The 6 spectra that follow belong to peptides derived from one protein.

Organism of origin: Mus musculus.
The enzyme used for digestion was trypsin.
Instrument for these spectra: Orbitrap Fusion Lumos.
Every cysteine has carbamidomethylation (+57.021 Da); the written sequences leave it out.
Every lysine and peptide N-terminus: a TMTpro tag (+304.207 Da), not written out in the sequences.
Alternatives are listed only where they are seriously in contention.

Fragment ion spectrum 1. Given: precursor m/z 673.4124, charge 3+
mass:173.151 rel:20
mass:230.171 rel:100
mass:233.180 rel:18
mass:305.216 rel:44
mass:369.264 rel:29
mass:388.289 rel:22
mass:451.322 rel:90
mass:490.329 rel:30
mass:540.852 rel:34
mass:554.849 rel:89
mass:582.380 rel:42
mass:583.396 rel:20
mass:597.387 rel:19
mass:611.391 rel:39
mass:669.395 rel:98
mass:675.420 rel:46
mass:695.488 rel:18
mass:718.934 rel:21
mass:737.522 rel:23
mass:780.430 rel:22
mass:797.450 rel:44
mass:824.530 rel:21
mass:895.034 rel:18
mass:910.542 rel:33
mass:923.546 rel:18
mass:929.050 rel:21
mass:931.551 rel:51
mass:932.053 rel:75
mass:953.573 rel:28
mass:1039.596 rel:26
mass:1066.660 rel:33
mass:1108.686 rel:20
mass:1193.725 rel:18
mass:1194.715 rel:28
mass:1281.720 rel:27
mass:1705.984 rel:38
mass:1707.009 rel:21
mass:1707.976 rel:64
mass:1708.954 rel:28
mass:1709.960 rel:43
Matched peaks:
y1: 451.322
y3: 669.395
y4: 797.450
y5: 910.542
y6: 1039.596
y8: 1281.720
b1: 737.522
b1^2: 369.264
b3^2: 490.329
b4: 1108.686
b4^2: 554.849
b5^2: 611.391
b6^2: 675.420
b7^2: 718.934
y4-NH3: 780.430
whole tag: 305.216
Candidate sequences:
* KLEELQSMK (0.99)

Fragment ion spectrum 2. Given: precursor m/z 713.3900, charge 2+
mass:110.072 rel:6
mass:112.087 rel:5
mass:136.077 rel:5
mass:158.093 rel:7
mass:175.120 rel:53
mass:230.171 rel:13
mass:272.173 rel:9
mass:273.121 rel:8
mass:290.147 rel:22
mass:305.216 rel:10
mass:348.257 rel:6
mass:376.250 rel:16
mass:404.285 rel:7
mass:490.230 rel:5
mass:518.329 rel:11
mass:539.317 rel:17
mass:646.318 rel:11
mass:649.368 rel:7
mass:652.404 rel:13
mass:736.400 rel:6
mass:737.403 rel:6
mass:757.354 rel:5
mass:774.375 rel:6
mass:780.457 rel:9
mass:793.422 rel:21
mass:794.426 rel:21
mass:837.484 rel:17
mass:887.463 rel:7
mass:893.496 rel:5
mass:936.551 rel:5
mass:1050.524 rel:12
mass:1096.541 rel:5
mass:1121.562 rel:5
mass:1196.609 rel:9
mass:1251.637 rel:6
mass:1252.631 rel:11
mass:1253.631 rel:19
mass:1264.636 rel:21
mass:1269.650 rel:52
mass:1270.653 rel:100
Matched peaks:
y1: 175.120
y2: 290.147
y4: 490.230
y6: 646.318
y7: 774.375
y8: 887.463
y9: 1050.524
b1: 376.250
b2: 539.317
b3: 652.404
b4: 780.457
b5: 837.484
b6: 936.551
y1-NH3: 158.093
y2-NH3: 273.121
y7-NH3: 757.354
a1: 348.257
Imm-R-NH3: 112.087
Imm-Y: 136.077
whole tag: 305.216
Candidate sequences:
* AYLQGVAEDR (0.99)

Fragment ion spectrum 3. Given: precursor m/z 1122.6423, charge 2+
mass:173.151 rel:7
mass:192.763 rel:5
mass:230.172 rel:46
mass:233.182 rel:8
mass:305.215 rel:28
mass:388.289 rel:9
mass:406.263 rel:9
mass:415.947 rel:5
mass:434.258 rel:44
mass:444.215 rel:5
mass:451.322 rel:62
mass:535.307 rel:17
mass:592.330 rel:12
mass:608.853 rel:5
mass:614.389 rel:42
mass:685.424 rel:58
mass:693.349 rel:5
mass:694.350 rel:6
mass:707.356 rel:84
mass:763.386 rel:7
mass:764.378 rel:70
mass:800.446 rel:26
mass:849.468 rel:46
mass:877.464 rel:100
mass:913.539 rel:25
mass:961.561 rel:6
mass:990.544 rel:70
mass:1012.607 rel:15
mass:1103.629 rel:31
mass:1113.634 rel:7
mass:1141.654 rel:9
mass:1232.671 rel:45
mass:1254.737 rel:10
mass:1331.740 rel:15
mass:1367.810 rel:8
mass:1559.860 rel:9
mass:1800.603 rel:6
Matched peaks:
y1: 451.322
y2: 614.389
y3: 685.424
y4: 800.446
y5: 913.539
y6: 1012.607
y7: 1141.654
y8: 1254.737
y9: 1367.810
b1: 434.258
b2: 535.307
b3: 592.330
b4: 707.356
b5: 764.378
b6: 877.464
b7: 990.544
b8: 1103.629
b9: 1232.671
b10: 1331.740
b12: 1559.860
a1: 406.263
a6: 849.468
precursor-H2O^2: 1113.634
whole tag: 305.215
Candidate sequences:
* ETGDGIILEVLDAYK (0.99)

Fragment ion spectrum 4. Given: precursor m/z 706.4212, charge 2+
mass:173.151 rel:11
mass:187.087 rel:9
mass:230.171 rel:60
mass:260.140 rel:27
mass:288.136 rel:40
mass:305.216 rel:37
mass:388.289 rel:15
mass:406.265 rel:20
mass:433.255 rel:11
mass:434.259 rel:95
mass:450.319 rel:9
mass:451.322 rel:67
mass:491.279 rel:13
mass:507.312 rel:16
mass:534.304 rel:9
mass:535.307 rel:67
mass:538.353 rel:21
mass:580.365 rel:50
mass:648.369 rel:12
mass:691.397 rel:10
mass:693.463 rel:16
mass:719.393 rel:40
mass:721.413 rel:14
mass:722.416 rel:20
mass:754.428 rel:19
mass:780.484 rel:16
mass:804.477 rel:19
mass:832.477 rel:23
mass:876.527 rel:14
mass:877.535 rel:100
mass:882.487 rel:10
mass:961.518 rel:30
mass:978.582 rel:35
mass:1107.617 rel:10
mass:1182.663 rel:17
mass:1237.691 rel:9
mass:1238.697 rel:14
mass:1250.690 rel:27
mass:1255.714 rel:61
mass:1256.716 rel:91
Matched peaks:
y1: 451.322
y2: 580.365
y4: 780.484
y5: 877.535
y6: 978.582
b1: 434.259
b2: 535.307
b4: 719.393
b5: 832.477
b6: 961.518
a1: 406.265
a2: 507.312
a4: 691.397
a5: 804.477
whole tag: 305.216
Candidate sequences:
* ETPSIEK (0.99)

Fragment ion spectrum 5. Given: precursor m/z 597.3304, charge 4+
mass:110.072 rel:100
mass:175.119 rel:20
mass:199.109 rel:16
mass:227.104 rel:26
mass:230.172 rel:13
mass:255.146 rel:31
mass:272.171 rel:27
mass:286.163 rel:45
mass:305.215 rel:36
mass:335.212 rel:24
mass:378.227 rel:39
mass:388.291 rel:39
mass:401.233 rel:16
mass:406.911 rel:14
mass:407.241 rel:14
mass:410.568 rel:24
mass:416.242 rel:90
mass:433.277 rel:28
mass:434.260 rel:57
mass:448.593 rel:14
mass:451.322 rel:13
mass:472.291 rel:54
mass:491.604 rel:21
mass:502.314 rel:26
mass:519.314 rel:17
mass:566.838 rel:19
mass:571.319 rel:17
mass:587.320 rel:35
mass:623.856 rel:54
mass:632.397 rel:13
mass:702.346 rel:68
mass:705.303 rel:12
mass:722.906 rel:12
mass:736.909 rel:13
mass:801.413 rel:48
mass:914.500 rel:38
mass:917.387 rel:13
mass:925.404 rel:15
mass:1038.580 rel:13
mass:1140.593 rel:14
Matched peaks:
y1: 175.119
y2: 272.171
y4: 472.291
y5: 587.320
y6: 702.346
y7: 801.413
y8: 914.500
y10: 1140.593
b1: 434.260
b2: 571.319
b2^2: 286.163
b3^2: 502.314
b3^3: 335.212
b4^2: 566.838
b4^3: 378.227
b5^2: 623.856
b5^3: 416.242
b6^3: 448.593
b7^2: 736.909
b7^3: 491.604
y2-NH3: 255.146
PE-CO internal: 199.109
PE internal: 227.104
Imm-H: 110.072
whole tag: 305.215
Candidate sequences:
* EHKENPELVDDLSPR (0.99)

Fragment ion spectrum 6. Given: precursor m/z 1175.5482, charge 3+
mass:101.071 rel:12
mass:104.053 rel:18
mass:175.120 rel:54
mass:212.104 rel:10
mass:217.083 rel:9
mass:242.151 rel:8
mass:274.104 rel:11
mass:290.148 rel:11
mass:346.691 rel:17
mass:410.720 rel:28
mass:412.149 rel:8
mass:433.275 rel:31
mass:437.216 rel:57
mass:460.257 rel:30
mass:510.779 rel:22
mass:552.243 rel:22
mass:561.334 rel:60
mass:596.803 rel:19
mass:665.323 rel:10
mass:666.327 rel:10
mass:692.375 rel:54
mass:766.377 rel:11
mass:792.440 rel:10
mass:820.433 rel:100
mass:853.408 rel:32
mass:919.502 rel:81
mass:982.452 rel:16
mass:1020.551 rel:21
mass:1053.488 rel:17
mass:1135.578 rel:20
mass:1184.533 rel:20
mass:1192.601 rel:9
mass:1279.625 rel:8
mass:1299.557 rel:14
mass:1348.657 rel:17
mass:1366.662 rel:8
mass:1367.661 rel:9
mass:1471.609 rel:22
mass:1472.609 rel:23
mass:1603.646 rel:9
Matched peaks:
y1: 175.120
y2: 290.148
y3: 437.216
y4: 552.243
y5: 665.323
y6: 766.377
y7: 853.408
y8: 982.452
y9: 1053.488
y10: 1184.533
y11: 1299.557
y13: 1471.609
b1: 433.275
b2: 561.334
b3: 692.375
b4: 820.433
b5: 919.502
b6: 1020.551
b7: 1135.578
b8: 1192.601
b9: 1279.625
b10: 1366.662
b10-H2O: 1348.657
a4: 792.440
TD internal: 217.083
IQ internal: 242.151
TDG internal: 274.104
Imm-Q: 101.071
Imm-M: 104.053
b10 13C: 1367.661
y13 13C: 1472.609
Candidate sequences:
* QQMQVTDGSSLIQTTMGDDMAESTLDFDR (0.99)

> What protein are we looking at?
Protein piccolo (Pclo, Q9QYX7).